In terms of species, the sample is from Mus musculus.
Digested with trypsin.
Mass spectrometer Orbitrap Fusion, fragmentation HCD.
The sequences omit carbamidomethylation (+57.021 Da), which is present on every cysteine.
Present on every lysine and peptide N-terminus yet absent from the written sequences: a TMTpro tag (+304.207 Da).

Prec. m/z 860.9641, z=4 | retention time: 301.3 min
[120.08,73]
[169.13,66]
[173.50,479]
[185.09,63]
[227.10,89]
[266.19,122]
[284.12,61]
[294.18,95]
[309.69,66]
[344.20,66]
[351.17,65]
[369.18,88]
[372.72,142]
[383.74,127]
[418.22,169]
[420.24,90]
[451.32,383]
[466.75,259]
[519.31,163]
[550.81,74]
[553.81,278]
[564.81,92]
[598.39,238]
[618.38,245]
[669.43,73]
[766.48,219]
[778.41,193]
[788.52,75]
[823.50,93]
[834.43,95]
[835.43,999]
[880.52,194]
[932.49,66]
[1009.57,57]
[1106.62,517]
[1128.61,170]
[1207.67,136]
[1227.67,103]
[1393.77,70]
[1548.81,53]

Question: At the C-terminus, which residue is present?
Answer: It is lysine (K).

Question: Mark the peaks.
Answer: 451.32 is y1 +K, 598.39 is y2 +F, 669.43 is y3 +A, 766.48 is y4 +P, 383.74 is y4^2, 823.50 is y5 +G, 880.52 is y6 +G, 1009.57 is y7 +E, 1106.62 is y8 +P, 553.81 is y8^2, 1207.67 is y9 +T, 1393.77 is y11 +SV, 420.24 is b1 +D, 519.31 is b2 +V, 618.38 is b3 +V, 778.41 is b4 +C, 835.43 is b5 +G, 932.49 is b6 +P, 1128.61 is b8 +PV, 1227.67 is b9 +V, 1548.81 is b12 +SFS, 185.09 is SP internal, 227.10 is PE internal, 284.12 is PEG internal, 294.18 is PPV internal, 120.08 is imm(F)

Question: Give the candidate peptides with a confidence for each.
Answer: DVVCGPPVVSFSPSTTISVTPEGGPAFK [99%]

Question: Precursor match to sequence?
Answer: The expected m/z is 860.9621, making the error +2.3 ppm.

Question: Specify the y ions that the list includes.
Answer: y1, y2, y3, y4, y5, y6, y7, y8, y9 and y11.

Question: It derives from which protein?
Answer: Secreted CD137 antigen (Tnfrsf9, Q8R037), residues 155 to 182.

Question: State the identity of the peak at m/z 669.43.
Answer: The ion observed at m/z 669.43 is y3. It represents the last 3 residues (AFK), charge 1+.